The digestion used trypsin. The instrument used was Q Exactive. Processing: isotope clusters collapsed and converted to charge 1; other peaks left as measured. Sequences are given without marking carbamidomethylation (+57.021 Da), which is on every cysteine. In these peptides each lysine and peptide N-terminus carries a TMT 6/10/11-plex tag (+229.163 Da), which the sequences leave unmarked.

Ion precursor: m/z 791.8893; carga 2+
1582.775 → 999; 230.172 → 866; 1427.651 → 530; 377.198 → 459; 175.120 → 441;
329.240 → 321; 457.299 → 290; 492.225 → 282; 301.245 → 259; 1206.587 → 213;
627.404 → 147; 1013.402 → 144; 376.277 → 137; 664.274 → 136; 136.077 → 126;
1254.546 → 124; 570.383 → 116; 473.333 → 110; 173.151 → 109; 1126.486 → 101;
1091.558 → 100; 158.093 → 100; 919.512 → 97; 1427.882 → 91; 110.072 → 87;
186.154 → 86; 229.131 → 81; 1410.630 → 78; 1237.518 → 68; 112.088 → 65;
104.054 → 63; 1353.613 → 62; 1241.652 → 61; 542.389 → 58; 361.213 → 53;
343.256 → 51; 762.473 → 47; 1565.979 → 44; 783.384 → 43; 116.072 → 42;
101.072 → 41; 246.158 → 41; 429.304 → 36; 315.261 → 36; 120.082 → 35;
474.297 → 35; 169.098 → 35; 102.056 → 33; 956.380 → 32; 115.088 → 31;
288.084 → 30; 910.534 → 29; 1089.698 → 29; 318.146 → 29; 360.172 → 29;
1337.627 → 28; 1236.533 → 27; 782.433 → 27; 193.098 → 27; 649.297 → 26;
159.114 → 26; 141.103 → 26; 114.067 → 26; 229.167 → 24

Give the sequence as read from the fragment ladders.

The neutral mass of the precursor (m/z 791.8893, 2+) is 1581.764 Da.

The y ladder begins at 19.018 (water plus a proton) and is read from the C-terminus:
y1 175.120: +156.102 = R
y2 246.158: +71.038 = A
y3 377.198: +131.040 = M
y4 492.225: +115.027 = D
y6 664.274: +172.049 = a gap, perhaps D + G
y8 956.380: +292.106 = a gap, perhaps E + Y
y9 1013.402: +57.022 = G
y10 1126.486: +113.084 = L/I
y11 1254.546: +128.060 = Q
Last y ion to MH+: 328.23 = V with the terminal +229.16

b ions: N-terminus first, starting mass one proton (1.007):
b1 329.240: +328.233 = V with the terminal +229.16
b2 457.299: +128.059 = Q
b3 570.383: +113.084 = L/I
b4 627.404: +57.021 = G
b6 919.512: +292.108 = a gap, perhaps E + Y
b8 1091.558: +172.046 = a gap, perhaps D + G
b9 1206.587: +115.029 = D
b10 1337.627: +131.040 = M
End of the b ladder to MH+ - H2O: 227.13 = a gap, perhaps A + R, or L/I + N, or Q + V

That gives VQLG(292.108 Da)(172.046 Da)DMAR; these steps do not settle the rest. L is written for L/I.

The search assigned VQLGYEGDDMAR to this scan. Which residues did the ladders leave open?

292.108 = YE (calculated 292.106)
172.046 = GD (calculated 172.048)
The whole peptide comes to 1581.766 Da, against 1581.764 measured.

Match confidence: 0.99
Peaks accounted for: imm(Q) = 101.072, imm(E) = 102.056, imm(M) = 104.054, imm(R-NH3) = 112.088, imm(Y) = 136.077, y1-NH3 = 158.093, y1 = 175.120, y2-NH3 = 229.131, whole tag = 230.172, y2 = 246.158, internal-GDD = 288.084, a1 = 301.245, b1 = 329.240, y3-NH3 = 360.172, y3 = 377.198, a2 = 429.304, b2 = 457.299, y4 = 492.225, a3 = 542.389, b3 = 570.383, b4 = 627.404, y6 = 664.274, precursor-NH3(2+) = 783.384, b6 = 919.512, y8 = 956.380, y9 = 1013.402, b8 = 1091.558, y10 = 1126.486, b9 = 1206.587, y11-H2O = 1236.533, y11-NH3 = 1237.518, y11 = 1254.546, b10 = 1337.627, precursor = 1582.775